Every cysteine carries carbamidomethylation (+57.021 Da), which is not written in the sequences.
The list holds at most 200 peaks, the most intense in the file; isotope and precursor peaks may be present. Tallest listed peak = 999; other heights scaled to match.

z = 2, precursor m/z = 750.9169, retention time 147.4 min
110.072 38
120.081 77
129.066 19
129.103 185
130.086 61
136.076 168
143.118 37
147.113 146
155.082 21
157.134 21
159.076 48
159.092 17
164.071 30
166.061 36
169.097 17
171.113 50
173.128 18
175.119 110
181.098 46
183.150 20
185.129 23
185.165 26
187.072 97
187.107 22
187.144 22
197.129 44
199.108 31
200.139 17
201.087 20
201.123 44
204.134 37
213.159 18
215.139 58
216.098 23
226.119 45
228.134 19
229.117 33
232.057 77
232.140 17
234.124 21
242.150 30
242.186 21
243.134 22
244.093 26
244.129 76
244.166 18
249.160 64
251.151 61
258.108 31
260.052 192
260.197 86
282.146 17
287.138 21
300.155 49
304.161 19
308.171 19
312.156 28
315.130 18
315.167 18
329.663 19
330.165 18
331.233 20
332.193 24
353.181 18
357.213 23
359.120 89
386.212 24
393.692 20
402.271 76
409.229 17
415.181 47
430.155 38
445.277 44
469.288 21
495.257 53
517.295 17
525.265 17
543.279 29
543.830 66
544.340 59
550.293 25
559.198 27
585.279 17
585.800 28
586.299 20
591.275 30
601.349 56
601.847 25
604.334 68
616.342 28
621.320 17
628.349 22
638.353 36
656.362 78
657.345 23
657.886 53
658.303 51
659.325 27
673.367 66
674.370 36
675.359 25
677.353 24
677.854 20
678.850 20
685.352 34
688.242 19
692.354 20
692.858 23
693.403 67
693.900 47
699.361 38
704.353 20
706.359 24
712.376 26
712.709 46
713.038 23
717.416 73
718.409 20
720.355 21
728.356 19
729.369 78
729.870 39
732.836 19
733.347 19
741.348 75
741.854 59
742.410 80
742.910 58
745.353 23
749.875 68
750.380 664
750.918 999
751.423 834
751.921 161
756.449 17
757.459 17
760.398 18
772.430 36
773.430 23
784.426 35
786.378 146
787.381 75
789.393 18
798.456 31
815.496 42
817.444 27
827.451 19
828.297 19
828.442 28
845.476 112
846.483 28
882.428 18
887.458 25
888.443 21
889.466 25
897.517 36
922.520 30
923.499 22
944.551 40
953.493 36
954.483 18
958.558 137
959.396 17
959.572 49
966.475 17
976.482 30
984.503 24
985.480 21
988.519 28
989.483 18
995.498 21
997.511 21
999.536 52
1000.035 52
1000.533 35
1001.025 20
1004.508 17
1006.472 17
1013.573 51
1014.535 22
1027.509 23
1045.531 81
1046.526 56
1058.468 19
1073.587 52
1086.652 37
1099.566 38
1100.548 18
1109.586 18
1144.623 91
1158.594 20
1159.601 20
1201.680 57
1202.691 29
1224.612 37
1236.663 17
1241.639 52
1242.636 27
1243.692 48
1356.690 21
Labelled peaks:
y1-H2O: 129.103
y1-NH3: 130.086
y1: 147.113
a2: 159.076
b2: 187.072
y2-H2O: 242.186
int. DAA: 258.108
y2: 260.197
b3-H2O: 282.146
b3: 300.155
y3: 331.233
int. LDK: 357.213
y4: 402.271
b4: 415.181
y5: 517.295
b5-H2O: 525.265
b5: 543.279
y10^2+: 543.830
b11^2+: 585.800
b11^2+ M+1: 586.299
y11^2+: 601.349
y11^2+ M+1: 601.847
y6: 604.334
b12^2+: 621.320
b6-H2O: 638.353
b6: 656.362
y12^2+: 657.886
y13^2+: 693.403
y13^2+ M+1: 693.900
y7: 717.416
p-NH3^2+: 742.410
p-NH3^2+ M+1: 742.910
p^2+: 750.918
p^2+ M+1: 751.423
p^2+ M+2: 751.921
b7: 784.426
y8-NH3: 828.442
y8: 845.476
y8 M+1: 846.483
y9: 958.558
y10: 1086.652
b10: 1099.566
y11: 1201.680
y11 M+1: 1202.691
b12-NH3: 1224.612
b12: 1241.639
b12 M+1: 1242.636
Putative peptide: DALDKLQLSDAALK 99%
PTMs: none | Chemical formula: C65H113N17O23 | Calculated mass: 1499.8195 Da | Precursor mass error: -0.2 ppm | Cleavages seen: 13 of 13 | Measured neutral mass: 1499.819 Da | Residues whose order the peaks leave open: none

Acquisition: Proteolytic enzyme: trypsin. These are HCD spectra acquired on Q Exactive.